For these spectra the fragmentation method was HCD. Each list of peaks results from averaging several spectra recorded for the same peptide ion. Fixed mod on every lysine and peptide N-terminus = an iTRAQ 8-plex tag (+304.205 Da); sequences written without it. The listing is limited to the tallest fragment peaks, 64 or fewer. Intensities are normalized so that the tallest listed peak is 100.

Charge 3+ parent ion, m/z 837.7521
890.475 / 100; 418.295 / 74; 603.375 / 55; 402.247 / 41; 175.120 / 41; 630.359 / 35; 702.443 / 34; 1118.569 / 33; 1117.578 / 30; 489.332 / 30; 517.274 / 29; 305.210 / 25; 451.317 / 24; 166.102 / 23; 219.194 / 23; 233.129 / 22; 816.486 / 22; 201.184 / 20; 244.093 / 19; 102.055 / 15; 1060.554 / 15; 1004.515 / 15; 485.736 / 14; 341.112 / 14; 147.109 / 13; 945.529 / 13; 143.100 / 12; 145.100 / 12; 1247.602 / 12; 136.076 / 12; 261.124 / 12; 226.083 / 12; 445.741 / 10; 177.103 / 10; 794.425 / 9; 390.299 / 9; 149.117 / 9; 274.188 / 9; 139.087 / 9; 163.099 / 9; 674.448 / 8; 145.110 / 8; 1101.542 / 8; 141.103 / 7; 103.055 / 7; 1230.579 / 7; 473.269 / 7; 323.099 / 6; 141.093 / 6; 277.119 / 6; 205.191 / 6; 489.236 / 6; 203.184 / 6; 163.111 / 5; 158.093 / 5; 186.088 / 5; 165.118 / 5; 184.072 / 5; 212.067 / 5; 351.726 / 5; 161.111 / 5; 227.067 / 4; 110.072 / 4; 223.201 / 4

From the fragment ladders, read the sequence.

From precursor m/z 837.7521 and charge 3+, the neutral mass comes to 2510.234 Da.

Start at 19.018 (water plus a proton) and follow the y series from the C-terminus:
y1 175.120: +156.102 = R
y2 274.188: +99.068 = V
y3 402.247: +128.059 = Q
y4 517.274: +115.027 = D
y5 630.359: +113.085 = L/I
y7 890.475: +260.116 = possibly L/I + M(+15.99), or P + Y (order not shown)
y8 1004.515: +114.040 = N
y9 1118.569: +114.054 = N
y10 1247.602: +129.033 = E
Delta mass, final y ion to intact peptide (MH+): 1263.64 = a stretch of undetermined residues

Stepping through the b ions from the N-terminus, beginning from a proton (1.007):
b1 418.295: +417.288 = L/I with the terminal +304.21
b2 489.332: +71.037 = A
b3 603.375: +114.043 = N
b4 702.443: +99.068 = V
b5 816.486: +114.043 = N
b6 945.529: +129.043 = E
b7 1060.554: +115.025 = D
b8 1117.578: +57.024 = G

From b 1117.578, y 1247.602 and the neutral mass: 147.07 = F

Reading, N- to C-terminus: LANVNEDGFENN[260.116 Da]LDQVR (unresolved stretches are given as masses). L is written for L/I.

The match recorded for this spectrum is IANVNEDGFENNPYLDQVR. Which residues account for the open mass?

Gap 260.116 -> PY (260.116)
The whole peptide comes to 2510.234 Da, against 2510.234 measured.

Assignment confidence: confident, 99%
Fragment assignments:
175.12  y1
274.19  y2
402.25  y3
517.27  y4
630.36  y5
890.48  y7
445.74  y7²⁺
1004.52  y8
1118.57  y9
1247.60  y10
418.30  b1
489.33  b2
603.38  b3
702.44  b4
816.49  b5
945.53  b6
1060.55  b7
1117.58  b8
158.09  y1-NH3
1101.54  y9-NH3
1230.58  y10-NH3
390.30  a1
674.45  a4
186.09  internal AN
226.08  internal NE-H2O
233.13  internal PY-CO
244.09  internal NE
261.12  internal PY
277.12  internal FE
489.24  internal PYLD
102.06  imm. E
136.08  imm. Y
305.21  tag ion